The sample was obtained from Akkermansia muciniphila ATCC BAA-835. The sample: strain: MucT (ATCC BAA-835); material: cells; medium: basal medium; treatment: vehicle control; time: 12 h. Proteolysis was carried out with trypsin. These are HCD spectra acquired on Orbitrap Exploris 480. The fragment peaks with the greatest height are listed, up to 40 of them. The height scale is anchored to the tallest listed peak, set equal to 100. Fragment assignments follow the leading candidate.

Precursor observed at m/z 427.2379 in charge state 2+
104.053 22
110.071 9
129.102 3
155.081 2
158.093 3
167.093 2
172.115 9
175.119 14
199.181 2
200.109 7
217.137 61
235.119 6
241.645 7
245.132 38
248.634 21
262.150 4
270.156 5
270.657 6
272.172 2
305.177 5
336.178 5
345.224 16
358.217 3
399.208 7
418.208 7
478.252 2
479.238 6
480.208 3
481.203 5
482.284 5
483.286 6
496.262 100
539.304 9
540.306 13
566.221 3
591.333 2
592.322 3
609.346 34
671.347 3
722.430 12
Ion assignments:
- 175.119: y(1)
- 262.150: y(2)
- 399.208: y(3)
- 496.262: y(4)
- 248.634: y(4)(2+)
- 609.346: y(5)
- 305.177: y(5)(2+)
- 722.430: y(6)
- 245.132: b(2)
- 358.217: b(3)
- 592.322: b(5)
- 158.093: y(1)-17
- 478.252: y(4)-18
- 479.238: y(4)-17
- 591.333: y(5)-18
- 217.137: a(2)
- 235.119: internal-PH
- 104.053: immonium M
- 110.071: immonium H
Proposed peptides:
1. MLLPHSR	0.99
Elemental formula: C37H64N12O9S
Monoisotopic mass: 852.4640 Da
Matched intensity: 75%
Protein's organism: Akkermansia muciniphila
Measured neutral mass: 852.461 Da
Order taken from the database: none